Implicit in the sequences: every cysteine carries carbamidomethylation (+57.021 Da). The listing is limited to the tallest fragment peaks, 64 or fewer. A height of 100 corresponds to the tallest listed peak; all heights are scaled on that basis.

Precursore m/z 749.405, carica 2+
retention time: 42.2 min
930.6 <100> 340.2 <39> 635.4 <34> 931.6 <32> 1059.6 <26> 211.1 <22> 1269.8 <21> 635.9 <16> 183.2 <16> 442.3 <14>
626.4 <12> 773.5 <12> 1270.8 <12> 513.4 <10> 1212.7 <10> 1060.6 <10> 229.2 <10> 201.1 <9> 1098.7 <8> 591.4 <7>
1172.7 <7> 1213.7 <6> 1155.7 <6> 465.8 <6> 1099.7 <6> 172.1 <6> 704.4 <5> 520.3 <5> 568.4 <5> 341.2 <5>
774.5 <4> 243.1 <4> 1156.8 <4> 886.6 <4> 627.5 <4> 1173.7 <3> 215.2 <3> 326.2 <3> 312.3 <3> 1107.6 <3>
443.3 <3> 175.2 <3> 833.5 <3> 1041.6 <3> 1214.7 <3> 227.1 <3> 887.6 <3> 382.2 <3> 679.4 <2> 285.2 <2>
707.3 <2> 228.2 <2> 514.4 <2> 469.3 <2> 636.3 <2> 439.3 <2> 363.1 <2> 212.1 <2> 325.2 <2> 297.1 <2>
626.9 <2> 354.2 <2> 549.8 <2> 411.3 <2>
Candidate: VEPLEPEIATMLR 99%
Explained intensity: 62%
Bonds covered: 9 of 12
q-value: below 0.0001
Protein: Elongation factor 2 (fusA, A9A4F5)
Residues: 490-502
Protein's organism: Nitrosopumilus maritimus
Observed mass: 1496.795 Da
Residues whose order the peaks leave open: V1-E2, T10-L12
Fragment assignments:
* 175.2 = y1
* 201.1 = a2
* 211.1 = b2-H2O
* 229.2 = b2
* 326.2 = b3
* 411.3 = a4
* 439.3 = b4
* 465.8 = y8²⁺
* 520.3 = y4
* 568.4 = b5
* 591.4 = y5
* 626.4 = y11-H2O²⁺
* 635.4 = y11²⁺
* 704.4 = y6
* 833.5 = y7
* 930.6 = y8
* 931.6 = y8 13C
* 1041.6 = y9-H2O
* 1059.6 = y9
* 1060.6 = y9 13C
* 1155.7 = y10-NH3
* 1156.8 = y10-NH3 13C
* 1172.7 = y10
* 1173.7 = y10 13C
* 1269.8 = y11
* 1270.8 = y11 13C

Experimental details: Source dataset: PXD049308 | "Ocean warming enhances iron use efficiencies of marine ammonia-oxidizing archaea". The sample comes from Nitrosopumilus maritimus SCM1. Conditions of this sample: strain: SCM1; material: whole cells; medium: trace metal clean medium with 1 mM ammonia. Peptides were generated by digestion with trypsin. These spectra were measured on Orbitrap Fusion. The fragment scans are low resolution (about ±0.5 m/z).